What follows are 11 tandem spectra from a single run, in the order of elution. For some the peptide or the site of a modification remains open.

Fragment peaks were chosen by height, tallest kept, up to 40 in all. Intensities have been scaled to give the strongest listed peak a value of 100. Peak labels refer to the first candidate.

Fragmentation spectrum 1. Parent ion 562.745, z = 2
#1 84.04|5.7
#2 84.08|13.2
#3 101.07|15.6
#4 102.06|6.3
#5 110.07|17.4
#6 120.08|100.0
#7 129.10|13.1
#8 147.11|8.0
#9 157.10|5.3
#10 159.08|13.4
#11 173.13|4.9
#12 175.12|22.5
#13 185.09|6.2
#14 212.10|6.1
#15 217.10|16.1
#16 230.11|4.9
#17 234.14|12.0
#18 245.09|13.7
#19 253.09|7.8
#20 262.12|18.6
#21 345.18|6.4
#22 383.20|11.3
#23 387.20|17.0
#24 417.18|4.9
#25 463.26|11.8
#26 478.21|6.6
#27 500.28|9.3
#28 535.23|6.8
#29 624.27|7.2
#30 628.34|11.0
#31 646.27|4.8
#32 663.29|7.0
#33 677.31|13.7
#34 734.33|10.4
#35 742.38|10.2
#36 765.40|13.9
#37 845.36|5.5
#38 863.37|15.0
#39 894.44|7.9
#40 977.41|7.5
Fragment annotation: 147.11 -> y1 +K, 234.14 -> y2 +S, 535.23 -> y4 +D(cam)E, 663.29 -> y5 +Q, 734.33 -> y6 +A, 863.37 -> y7 +E, 977.41 -> y8 +N, 262.12 -> b2 +FN, 129.10 -> y1-H2O, 345.18 -> y3-H2O, 646.27 -> y5-NH3, 845.36 -> y7-H2O, 245.09 -> b2-NH3, 84.04 -> imm. E-H2O, 84.08 -> imm. K-NH3, 101.07 -> imm. Q, 102.06 -> imm. E, 120.08 -> imm. F
Proposed peptide: FNEAQD(cam)ESK
Reliability: tentative, 45%
Also possible: FNEAQDE(cam)SK - doubtful, 25%; something unlisted - doubtful, 30%

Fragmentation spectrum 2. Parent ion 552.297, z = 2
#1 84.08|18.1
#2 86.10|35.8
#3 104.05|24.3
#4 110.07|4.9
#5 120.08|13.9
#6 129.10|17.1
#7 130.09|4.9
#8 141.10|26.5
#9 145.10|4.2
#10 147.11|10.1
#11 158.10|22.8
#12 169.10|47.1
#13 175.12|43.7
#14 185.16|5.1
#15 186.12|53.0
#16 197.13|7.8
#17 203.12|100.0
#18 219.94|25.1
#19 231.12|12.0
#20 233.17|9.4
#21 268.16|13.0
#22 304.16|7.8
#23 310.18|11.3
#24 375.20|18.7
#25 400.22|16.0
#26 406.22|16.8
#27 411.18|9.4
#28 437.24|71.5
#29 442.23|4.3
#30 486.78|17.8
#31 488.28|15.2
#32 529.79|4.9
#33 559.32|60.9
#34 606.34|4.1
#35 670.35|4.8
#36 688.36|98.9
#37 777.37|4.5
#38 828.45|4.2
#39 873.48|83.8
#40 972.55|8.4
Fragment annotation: 175.12 -> y1 +R, 304.16 -> y2 +E, 375.20 -> y3 +A, 488.28 -> y4 +L, 559.32 -> y5 +A, 688.36 -> y6 +E, 873.48 -> y7 +K(cam), 437.24 -> y7 2+, 972.55 -> y8 +V, 486.78 -> y8 2+, 231.12 -> b2 +MV, 670.35 -> y6-H2O, 203.12 -> a2, 86.10 -> imm. L/I, 104.05 -> imm. M
Proposed peptide: MVK(cam)EALAER
Reliability: leaning, 75%
Also possible: something unlisted - doubtful, 25%

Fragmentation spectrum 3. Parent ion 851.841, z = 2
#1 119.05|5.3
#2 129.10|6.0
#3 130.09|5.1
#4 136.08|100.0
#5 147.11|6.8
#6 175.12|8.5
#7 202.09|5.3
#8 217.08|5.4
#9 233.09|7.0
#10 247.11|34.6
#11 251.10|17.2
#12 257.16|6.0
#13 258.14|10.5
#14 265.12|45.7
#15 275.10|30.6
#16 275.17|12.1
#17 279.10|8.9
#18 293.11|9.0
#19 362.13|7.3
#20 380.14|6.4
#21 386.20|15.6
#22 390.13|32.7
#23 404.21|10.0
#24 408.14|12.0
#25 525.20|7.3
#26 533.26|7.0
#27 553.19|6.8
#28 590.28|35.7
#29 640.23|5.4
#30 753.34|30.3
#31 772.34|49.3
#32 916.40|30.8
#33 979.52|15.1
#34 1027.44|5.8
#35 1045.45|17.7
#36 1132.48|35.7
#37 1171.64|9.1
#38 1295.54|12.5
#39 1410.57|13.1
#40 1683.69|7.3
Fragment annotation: 147.11 -> y1 +K, 275.17 -> y2 +Q, 404.21 -> y3 +E, 533.26 -> y4 +Q(deam), 590.28 -> y5 +G, 753.34 -> y6 +Y, 916.40 -> y7 +Y, 1045.45 -> y8 +E, 1132.48 -> y9 +S, 1295.54 -> y10 +Y, 1410.57 -> y11 +D, 293.11 -> b2 +EY, 408.14 -> b3 +D, 129.10 -> y1-H2O, 130.09 -> y1-NH3, 257.16 -> y2-H2O, 258.14 -> y2-NH3, 386.20 -> y3-H2O, 1027.44 -> y8-H2O, 275.10 -> b2-H2O, 390.13 -> b3-H2O, 553.19 -> b4-H2O, 640.23 -> b5-H2O, 265.12 -> a2, 380.14 -> a3, 217.08 -> int(SE), 233.09 -> int(YS-H2O), 251.10 -> int(YS), 279.10 -> int(YD), 136.08 -> imm. Y
Proposed peptide: EYDYSEYYGQ(deam)EQK
Reliability: confident, 99%
Taxon: Drosophila melanogaster

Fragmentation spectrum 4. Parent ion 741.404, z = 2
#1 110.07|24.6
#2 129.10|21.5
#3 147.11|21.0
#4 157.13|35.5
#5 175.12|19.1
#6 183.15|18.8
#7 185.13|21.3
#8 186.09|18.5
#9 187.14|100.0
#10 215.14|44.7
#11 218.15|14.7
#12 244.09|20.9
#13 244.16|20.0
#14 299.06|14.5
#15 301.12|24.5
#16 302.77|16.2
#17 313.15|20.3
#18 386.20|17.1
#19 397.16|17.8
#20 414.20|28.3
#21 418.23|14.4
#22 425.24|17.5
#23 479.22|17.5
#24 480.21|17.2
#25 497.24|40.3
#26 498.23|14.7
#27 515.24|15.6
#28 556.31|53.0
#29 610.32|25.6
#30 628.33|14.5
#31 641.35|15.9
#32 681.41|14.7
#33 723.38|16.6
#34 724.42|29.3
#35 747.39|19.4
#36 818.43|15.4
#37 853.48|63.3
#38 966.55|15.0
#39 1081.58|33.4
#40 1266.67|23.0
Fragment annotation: 147.11 -> y1 +K, 244.16 -> y2 +P, 556.31 -> y5 +PSQ, 853.48 -> y8 +IPS, 966.55 -> y9 +I, 1081.58 -> y10 +D, 1266.67 -> y12 +GQ, 215.14 -> b2 +TL, 515.24 -> b5 +GQD, 628.33 -> b6 +I, 129.10 -> y1-H2O, 418.23 -> y8-H2O 2+, 497.24 -> b5-H2O, 610.32 -> b6-H2O, 187.14 -> a2, 186.09 -> int(GQ), 244.09 -> int(QD), 301.12 -> int(GQD), 313.15 -> int(PSQ), 414.20 -> int(LGQD)
Proposed peptide: TLGQDIIPSPSQPK as its M+1 isotope
Reliability: confident, 99%
Taxon: Drosophila melanogaster

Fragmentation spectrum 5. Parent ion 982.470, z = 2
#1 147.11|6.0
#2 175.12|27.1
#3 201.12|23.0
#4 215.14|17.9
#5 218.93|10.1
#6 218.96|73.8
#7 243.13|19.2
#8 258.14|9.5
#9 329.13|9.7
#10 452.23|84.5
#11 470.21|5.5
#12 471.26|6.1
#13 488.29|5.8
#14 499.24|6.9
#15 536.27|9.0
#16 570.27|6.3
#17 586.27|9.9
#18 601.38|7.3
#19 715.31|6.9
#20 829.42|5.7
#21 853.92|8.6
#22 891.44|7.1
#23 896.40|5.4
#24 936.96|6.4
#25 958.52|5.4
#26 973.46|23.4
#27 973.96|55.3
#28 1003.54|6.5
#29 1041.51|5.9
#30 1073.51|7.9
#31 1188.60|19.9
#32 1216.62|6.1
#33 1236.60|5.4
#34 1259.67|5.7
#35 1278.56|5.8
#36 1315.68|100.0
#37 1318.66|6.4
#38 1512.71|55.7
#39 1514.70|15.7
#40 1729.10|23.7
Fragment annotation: 175.12 -> y1 +R, 452.23 -> y3 +YN, 891.44 -> y7, 853.92 -> y16 2+, 329.13 -> b3 +C(cam)PA, 499.24 -> b5 +VA, 570.27 -> b6 +A, 1073.51 -> b11, 1512.71 -> b15, 1278.56 -> y11-NH3, 973.46 -> prec-H2O 2+, 973.96 -> prec-NH3 2+
Proposed peptide: C(cam)PAVAAVGPVENLPDYNR + a sodium ion in place of a proton (+21.982 Da) (site open)
Reliability: doubtful, 25%
Also possible: something unlisted - leaning, 75%

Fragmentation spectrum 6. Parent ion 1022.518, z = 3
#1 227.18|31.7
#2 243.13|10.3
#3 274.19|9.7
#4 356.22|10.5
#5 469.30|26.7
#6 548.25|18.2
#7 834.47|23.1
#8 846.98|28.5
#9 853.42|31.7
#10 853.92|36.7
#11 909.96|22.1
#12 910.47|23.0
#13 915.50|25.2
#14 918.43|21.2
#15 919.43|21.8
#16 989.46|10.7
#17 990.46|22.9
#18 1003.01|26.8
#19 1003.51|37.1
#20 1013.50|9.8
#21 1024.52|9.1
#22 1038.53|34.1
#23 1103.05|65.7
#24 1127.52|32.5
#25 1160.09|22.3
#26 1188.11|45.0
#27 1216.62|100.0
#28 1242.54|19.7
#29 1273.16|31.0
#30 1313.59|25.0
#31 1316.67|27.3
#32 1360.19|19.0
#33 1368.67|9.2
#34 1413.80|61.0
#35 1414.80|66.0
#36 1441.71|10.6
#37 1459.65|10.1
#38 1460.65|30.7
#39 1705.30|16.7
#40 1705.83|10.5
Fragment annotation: 274.19 -> y2 +VR, 1705.83 -> y15, 853.42 -> y15 2+, 909.96 -> y16 2+ +L, 1003.01 -> y18 2+ +SV, 1038.53 -> y19 2+ +A, 1103.05 -> y20 2+ +E, 1188.11 -> y22 2+ +GL, 1216.62 -> y23 2+ +G, 1273.16 -> y24 2+ +L, 1316.67 -> y25 2+ +S, 1360.19 -> y26 2+ +S, 853.92 -> y15 2+ M+1, 1003.51 -> y18 2+ M+1
Proposed peptide: LAC(cam)SSLGGLEASVLPAEVTPC(cam)RFTGSEVR as its M+2 isotope
Reliability: fairly confident, 90%
Taxon: Drosophila melanogaster

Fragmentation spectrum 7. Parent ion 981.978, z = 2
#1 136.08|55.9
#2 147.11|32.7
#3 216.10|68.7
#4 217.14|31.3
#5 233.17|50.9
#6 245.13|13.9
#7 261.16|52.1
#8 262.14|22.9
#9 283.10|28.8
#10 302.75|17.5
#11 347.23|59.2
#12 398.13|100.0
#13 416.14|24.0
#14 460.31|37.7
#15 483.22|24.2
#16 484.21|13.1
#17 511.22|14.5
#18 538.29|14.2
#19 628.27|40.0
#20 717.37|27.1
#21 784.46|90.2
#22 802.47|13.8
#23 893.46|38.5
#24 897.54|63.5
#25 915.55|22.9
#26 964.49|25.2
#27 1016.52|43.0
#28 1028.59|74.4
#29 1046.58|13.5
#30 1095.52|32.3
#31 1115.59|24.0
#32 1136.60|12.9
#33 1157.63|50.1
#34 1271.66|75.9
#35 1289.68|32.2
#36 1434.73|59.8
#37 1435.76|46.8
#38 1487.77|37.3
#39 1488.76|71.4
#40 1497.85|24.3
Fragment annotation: 147.11 -> y1 +K, 347.23 -> y3 +SL, 460.31 -> y4 +I, 784.46 -> y8, 897.54 -> y9 +I, 1028.59 -> y10 +M, 1157.63 -> y11 +E, 1271.66 -> y12 +N, 1434.73 -> y13 +Y, 416.14 -> b4, 283.10 -> b3-H2O, 398.13 -> b4-H2O, 511.22 -> b5-H2O, 217.14 -> int(MI-CO), 245.13 -> int(MI), 136.08 -> imm. Y
Proposed peptide: EGNDLYNEMIE(-h2o)GGVISLK
Reliability: leaning, 65%
Also possible: EGNDLYNE(-h2o)MIEGGVISLK - doubtful, 20%; something unlisted - doubtful, 15%

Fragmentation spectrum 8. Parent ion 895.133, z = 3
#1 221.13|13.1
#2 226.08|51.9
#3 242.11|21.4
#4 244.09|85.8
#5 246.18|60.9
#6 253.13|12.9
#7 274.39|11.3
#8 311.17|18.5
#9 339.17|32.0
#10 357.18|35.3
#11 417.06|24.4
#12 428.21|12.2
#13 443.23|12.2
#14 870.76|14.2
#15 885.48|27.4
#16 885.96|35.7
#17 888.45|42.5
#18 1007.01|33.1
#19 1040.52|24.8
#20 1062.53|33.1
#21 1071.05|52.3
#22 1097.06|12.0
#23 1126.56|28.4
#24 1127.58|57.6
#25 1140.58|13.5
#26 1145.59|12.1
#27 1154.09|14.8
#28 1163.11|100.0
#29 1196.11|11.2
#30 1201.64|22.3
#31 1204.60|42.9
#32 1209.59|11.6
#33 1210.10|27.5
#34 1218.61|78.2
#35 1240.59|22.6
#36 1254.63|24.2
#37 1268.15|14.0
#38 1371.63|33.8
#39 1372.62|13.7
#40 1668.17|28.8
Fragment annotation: 246.18 -> y2 +VK, 1040.52 -> y9, 885.96 -> y15 2+, 1007.01 -> y17 2+ +LE, 1071.05 -> y18 2+ +Q, 1127.58 -> y19 2+ +L, 1163.11 -> y20 2+ +A, 244.09 -> b2 +EN, 357.18 -> b3 +I, 428.21 -> b4 +A, 1154.09 -> b20 2+, 1218.61 -> b21 2+ +E, 1268.15 -> b22 2+ +V, 1062.53 -> y18-NH3 2+, 226.08 -> b2-H2O, 339.17 -> b3-H2O, 1145.59 -> b20-NH3 2+, 1209.59 -> b21-H2O 2+, 1210.10 -> b21-NH3 2+, 888.45 -> prec-H2O 3+
Proposed peptide: ENIALQLEAAFRERAMNVYSEVK as its M+2 isotope
Reliability: fairly confident, 90%
Taxon: Drosophila melanogaster

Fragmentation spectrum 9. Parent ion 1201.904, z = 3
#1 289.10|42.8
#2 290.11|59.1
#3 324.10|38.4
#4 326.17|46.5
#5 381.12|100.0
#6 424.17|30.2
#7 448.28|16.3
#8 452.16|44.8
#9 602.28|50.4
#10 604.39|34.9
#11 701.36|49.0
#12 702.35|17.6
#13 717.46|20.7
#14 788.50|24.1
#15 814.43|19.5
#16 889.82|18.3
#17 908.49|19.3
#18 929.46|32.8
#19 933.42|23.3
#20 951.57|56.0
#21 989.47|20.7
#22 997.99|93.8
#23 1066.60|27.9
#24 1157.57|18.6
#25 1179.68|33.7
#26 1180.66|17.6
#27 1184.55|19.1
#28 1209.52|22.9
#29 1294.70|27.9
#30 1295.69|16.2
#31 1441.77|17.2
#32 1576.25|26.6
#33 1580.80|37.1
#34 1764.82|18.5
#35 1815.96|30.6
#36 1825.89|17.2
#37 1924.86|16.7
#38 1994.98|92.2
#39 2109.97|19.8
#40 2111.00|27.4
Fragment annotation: 604.39 -> y5, 717.46 -> y6 +I, 788.50 -> y7 +A, 951.57 -> y8 +Y, 1066.60 -> y9 +D, 1179.68 -> y10 +L, 1294.70 -> y11 +D, 1580.80 -> y14 +GND, 1994.98 -> y18, 997.99 -> y18 2+, 2109.97 -> y19 +D, 1576.25 -> y28 2+, 324.10 -> b2 +YC(cam), 381.12 -> b3 +G, 452.16 -> b4 +A, 989.47 -> y18-NH3 2+, 424.17 -> a4, 289.10 -> int(C(cam)GA), 326.17 -> int(PID), 602.28 -> int(PIDFE)
Proposed peptide: YC(cam)GAPIDFEVIDIDPSTEGNDDLDYAITSIKR as its M+1 isotope
Reliability: fairly confident, 90%
Taxon: Drosophila melanogaster

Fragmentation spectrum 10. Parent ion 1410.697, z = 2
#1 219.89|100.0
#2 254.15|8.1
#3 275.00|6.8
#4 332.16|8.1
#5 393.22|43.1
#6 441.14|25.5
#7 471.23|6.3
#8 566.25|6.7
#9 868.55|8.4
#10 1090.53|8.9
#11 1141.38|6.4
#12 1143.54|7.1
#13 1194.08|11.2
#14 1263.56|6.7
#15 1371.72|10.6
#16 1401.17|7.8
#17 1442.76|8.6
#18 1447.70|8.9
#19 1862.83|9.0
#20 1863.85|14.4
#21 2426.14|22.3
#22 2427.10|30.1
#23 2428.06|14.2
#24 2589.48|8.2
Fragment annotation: 1371.72 -> y13, 1442.76 -> y14 +A, 1263.56 -> b9, 1447.70 -> b11 +LA, 1401.17 -> prec-NH3 2+
Proposed peptide: HFESNWIYWLAPLSSSAITAYAYK as its M+2 isotope
Reliability: tentative, 60%
Also possible: something unlisted - tentative, 40%

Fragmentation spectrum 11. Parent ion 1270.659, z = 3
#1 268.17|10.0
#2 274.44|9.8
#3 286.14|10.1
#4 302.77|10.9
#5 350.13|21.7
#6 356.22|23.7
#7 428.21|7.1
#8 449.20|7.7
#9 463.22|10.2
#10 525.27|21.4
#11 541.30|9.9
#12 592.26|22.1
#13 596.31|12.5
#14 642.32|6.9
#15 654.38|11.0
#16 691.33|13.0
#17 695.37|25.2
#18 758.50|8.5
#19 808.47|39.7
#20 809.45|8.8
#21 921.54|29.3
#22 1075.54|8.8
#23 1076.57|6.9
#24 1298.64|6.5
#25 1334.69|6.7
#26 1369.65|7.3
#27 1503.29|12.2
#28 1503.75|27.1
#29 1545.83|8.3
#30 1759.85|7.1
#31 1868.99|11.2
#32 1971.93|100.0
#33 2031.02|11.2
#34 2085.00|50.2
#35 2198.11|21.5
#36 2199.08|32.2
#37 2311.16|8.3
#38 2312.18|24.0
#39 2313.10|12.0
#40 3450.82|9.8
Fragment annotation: 1076.57 -> y9, 1759.85 -> y14, 1971.93 -> y16 +PD, 2085.00 -> y17 +L, 2198.11 -> y18 +I, 2311.16 -> y19 +L, 1298.64 -> y22 2+ +DAV, 1503.29 -> y27 2+, 356.22 -> b3 +IEI, 268.17 -> int(VPA), 286.14 -> int(GEV), 350.13 -> int(YGE), 449.20 -> int(YGEV), 463.22 -> int(EIYG), 525.27 -> int(PAVAAD), 2312.18 -> y19 M+1
Proposed peptide: IEIYGEVPAVAADAVLILPDYVEEYTFERPGELK as its M+1 isotope
Reliability: fairly confident, 90%
Taxon: Drosophila melanogaster

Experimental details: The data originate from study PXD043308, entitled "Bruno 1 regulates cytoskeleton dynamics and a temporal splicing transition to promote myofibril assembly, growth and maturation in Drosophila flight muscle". Biological source: Drosophila melanogaster. Sample details: material: flight muscle. The proteins underwent trypsin digestion. Acquisition: HCD on Q Exactive HF.